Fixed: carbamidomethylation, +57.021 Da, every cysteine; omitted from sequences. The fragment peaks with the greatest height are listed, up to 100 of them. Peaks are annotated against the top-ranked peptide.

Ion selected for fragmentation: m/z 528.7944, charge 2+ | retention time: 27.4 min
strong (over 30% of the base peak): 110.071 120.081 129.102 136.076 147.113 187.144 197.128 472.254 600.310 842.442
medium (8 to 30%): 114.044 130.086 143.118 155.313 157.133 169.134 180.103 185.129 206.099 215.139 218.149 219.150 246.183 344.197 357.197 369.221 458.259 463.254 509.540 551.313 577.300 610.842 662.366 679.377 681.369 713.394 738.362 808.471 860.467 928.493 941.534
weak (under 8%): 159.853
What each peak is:
y1 +K 147.113
y2 +A 218.149
y5 +SGT 463.254
y6 +H 600.310
y7 +L 713.394
y7 2+ 357.197
y8 +F 860.467
b2 +(+26)-LG 197.128
b3 +F 344.197
b6 +LHS 681.369
y1-H2O 129.102
y1-NH3 130.086
y8-H2O 842.442
a2 169.134
imm. H 110.071
imm. F 120.081
Peptide call: (+26)-LGFLHSGTAK (confidence 60%); else another sequence or form (confidence 40%)

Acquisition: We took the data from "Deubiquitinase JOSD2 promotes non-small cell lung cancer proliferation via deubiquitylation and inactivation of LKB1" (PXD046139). Origin (species): Homo sapiens. The study asks how the deubiquitinase JOSD2 promotes non-small cell lung cancer growth, and it identifies LKB1 as a substrate whose kinase activity JOSD2 suppresses. Sample conditions: material: cell lysate affinity pull-down. For digestion, trypsin was used. Instrument = Q Exactive Plus; fragmentation = HCD.